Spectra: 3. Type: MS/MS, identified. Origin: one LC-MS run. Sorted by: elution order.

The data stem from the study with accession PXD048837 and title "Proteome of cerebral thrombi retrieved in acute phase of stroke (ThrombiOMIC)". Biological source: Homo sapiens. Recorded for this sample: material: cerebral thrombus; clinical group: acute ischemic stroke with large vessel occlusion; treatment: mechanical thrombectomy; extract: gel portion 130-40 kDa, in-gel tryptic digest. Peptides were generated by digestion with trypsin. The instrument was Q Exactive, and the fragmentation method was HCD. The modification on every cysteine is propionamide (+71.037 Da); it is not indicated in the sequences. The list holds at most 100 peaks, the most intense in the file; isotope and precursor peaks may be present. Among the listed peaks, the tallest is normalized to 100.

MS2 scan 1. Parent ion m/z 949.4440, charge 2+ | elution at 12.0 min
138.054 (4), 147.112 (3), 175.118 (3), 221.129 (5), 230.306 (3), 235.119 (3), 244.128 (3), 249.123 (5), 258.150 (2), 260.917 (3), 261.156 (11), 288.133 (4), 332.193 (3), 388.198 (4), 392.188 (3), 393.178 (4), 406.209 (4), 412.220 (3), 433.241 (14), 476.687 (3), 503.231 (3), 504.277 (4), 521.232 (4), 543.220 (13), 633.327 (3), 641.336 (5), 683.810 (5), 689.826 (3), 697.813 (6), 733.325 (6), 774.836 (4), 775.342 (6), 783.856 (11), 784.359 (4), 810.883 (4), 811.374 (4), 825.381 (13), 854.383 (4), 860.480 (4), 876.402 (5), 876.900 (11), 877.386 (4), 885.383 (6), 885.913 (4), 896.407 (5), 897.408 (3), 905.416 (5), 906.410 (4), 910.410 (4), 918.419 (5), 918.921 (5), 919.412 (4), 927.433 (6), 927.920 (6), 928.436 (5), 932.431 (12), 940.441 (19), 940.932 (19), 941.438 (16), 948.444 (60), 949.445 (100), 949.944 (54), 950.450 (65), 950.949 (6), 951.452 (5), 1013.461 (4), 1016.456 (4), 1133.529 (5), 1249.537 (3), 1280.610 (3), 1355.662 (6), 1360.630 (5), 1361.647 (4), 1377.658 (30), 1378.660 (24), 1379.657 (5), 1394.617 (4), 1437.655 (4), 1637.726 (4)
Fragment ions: 147.11 (y1 +K) | 261.16 (y2 +N) | 332.19 (y3 +A) | 433.24 (y4 +T) | 504.28 (y5 +A) | 641.34 (y6 +H) | 1133.53 (y11) | 1280.61 (y12 +F) | 1377.66 (y13 +P) | 825.38 (y16^2+ +GSQ) | 249.12 (b2 +FT) | 393.18 (b4 +GS) | 521.23 (b5 +Q) | 1394.62 (b13) | 697.81 (b13^2+) | 733.33 (b14^2+ +A) | 783.86 (b15^2+ +T) | 1637.73 (b16 +A) | 876.40 (b17^2+ +N) | 244.13 (y2-17) | 775.34 (y7-17) | 1360.63 (y13-17) | 288.13 (b3-18) | 503.23 (b5-18) | 932.43 (b9-18) | 774.84 (b15-18^2+) | 221.13 (a2) | 940.44 (precursor-18^2+) | 949.45 (precursor^2+) | 784.36 (b15^2+ M+1) | 949.94 (precursor^2+ M+1) | 950.45 (precursor^2+ M+2) | 950.95 (precursor^2+ M+3) | 1378.66 (y13 M+1) | 1379.66 (y13 M+2)
Peptide: FTGSQPFGQGVEHATANK + a sodium ion in place of a proton (+21.982 Da) (site open)
Probability correct: 90%
Precursor neutral mass: 1896.873 Da

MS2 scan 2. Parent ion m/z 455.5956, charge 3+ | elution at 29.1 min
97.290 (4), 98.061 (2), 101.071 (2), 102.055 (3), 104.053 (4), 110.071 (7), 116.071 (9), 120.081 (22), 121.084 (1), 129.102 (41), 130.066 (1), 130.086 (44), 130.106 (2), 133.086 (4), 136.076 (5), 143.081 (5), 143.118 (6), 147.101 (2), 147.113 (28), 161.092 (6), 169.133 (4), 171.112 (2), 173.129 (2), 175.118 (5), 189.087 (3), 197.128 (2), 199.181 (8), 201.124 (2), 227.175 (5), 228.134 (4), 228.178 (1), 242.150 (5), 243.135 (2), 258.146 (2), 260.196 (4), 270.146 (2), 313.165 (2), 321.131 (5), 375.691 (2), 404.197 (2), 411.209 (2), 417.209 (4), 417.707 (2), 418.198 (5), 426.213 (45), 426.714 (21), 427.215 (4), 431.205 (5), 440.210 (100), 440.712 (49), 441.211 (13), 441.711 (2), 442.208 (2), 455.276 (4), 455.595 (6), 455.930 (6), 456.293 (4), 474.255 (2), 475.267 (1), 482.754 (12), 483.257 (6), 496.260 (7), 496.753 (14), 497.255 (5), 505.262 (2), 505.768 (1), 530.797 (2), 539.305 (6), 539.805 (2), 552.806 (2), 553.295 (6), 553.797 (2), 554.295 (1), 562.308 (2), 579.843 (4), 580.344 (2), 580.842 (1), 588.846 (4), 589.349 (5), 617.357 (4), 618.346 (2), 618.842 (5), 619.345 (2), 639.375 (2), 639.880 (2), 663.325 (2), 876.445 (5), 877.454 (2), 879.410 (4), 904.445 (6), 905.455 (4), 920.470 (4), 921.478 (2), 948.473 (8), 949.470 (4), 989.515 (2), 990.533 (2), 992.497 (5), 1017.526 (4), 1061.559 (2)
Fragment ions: 147.11 (y1 +K) | 260.20 (y2 +I) | 539.31 (y9^2+) | 588.85 (y10^2+ +V) | 639.38 (y11^2+ +T) | 189.09 (b2 +ST) | 879.41 (b8) | 992.50 (b9 +I) | 129.10 (y1-18) | 130.09 (y1-17) | 474.26 (y8-17^2+) | 530.80 (y9-17^2+) | 579.84 (y10-18^2+) | 270.15 (b3-18) | 161.09 (a2) | 455.60 (precursor^3+) | 130.11 (y1-18 M+1) | 455.93 (precursor^3+ M+1) | 539.81 (y9^2+ M+1) | 580.34 (y10-18^2+ M+1) | 580.84 (y10-18^2+ M+2) | 589.35 (y10^2+ M+1) | 639.88 (y11^2+ M+1)
Peptide: STVLTIPEIIIK, carrying a calcium ion in place of two protons (+37.947 Da) at an undetermined site
Probability correct: 90%
Precursor neutral mass: 1363.765 Da

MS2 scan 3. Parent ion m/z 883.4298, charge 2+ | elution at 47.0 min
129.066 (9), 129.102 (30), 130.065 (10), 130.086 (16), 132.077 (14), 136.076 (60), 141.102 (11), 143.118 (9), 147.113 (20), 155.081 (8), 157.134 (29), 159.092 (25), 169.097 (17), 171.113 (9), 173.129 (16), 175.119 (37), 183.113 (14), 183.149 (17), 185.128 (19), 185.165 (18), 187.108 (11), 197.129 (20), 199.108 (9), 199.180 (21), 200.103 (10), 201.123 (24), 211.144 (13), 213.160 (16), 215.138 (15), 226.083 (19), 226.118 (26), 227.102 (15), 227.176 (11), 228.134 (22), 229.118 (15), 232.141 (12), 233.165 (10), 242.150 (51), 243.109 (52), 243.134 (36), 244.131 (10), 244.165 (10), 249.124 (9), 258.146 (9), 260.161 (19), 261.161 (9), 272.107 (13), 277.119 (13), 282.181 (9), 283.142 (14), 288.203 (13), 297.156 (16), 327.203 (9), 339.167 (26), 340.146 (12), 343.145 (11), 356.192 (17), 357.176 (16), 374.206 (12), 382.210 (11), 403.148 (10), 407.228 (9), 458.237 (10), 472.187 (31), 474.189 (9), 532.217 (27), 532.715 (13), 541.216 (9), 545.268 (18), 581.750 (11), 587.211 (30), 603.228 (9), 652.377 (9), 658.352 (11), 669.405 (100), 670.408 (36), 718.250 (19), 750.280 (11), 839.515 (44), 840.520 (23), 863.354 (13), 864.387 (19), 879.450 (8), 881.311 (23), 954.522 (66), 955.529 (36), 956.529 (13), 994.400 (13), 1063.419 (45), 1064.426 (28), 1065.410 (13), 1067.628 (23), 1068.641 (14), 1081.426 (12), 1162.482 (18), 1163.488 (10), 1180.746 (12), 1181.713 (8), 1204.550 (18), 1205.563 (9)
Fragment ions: 260.16 (y2 +QL) | 374.21 (y3 +N) | 403.15 (b3 +MPC) | 474.19 (b4 +A) | 603.23 (b5 +E) | 718.25 (b6 +D) | 881.31 (b7 +Y) | 994.40 (b8 +L) | 1081.43 (b9 +S) | 242.15 (y2-18) | 243.13 (y2-17) | 356.19 (y3-18) | 357.18 (y3-17) | 1063.42 (b9-18) | 1162.48 (b10-18) | 136.08 (imm. Y) | 1064.43 (b9-18 M+1) | 1163.49 (b10-18 M+1)
Peptide: MPCAEDYLSVVLNQL
Probability correct: 99%
PTMs: only the fixed ones
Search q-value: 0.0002
Precursor neutral mass: 1764.845 Da